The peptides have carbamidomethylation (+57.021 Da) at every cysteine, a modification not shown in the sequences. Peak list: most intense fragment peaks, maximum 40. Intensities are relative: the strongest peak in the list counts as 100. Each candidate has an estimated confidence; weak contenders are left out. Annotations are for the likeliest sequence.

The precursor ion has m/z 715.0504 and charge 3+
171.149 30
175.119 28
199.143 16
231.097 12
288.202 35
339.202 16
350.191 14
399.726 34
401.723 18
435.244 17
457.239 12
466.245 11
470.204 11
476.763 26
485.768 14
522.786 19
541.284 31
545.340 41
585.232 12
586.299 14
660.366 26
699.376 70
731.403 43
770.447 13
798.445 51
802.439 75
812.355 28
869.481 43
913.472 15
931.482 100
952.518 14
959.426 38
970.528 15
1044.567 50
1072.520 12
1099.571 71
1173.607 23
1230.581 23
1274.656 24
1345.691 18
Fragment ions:
175.119  y1+
288.202  y2+
545.340  y4+
660.366  y5+
731.403  y6+
802.439  y7+
401.723  y7++
931.482  y8+
466.245  y8++
1044.567  y9+
522.786  y9++
1173.607  y10+
1274.656  y11+
1345.691  y12+
586.299  b6+
699.376  b7+
350.191  b7++
798.445  b8+
399.726  b8++
869.481  b9+
435.244  b9++
970.528  b10+
485.768  b10++
1099.571  b11+
913.472  y8-H2O+
457.239  y8-H2O++
952.518  b10-H2O+
476.763  b10-H2O++
541.284  b11-H2O++
770.447  a8+
231.097  int. TE
Proposed sequence: GRPTSSLVATEIEAADKELR
Confidence: 0.99
Modifications: none; Chemical formula: C90H155N27O33; Theoretical neutral mass: 2142.1281 Da; Intensity explained: 84%; Bonds covered: 13 of 19; Measured neutral mass: 2142.129 Da; Stretches of unproven order: G1-S6, K17-E18
Likely interfering peptide: VVSAIFGAVDYCK, charge 2, m/z 714.86; its peaks: b2+ 199.143, y3+ 470.204, y4+ 585.232, y7+ 812.355, y8+ 959.426, y11+ 1230.581

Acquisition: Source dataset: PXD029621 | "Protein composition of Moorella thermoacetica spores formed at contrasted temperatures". organism=Moorella thermoacetica ATCC 39073. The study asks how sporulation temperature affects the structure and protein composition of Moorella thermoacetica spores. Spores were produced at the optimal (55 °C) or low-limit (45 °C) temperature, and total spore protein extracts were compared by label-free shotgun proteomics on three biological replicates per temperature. Sample details: strain: ATCC 39073; material: spores; treatment: sporulation at 55 °C; medium: meat liver agar; extract: total spore protein extract. Digestion of the proteins employed trypsin. Measured on Exactive Plus (HCD).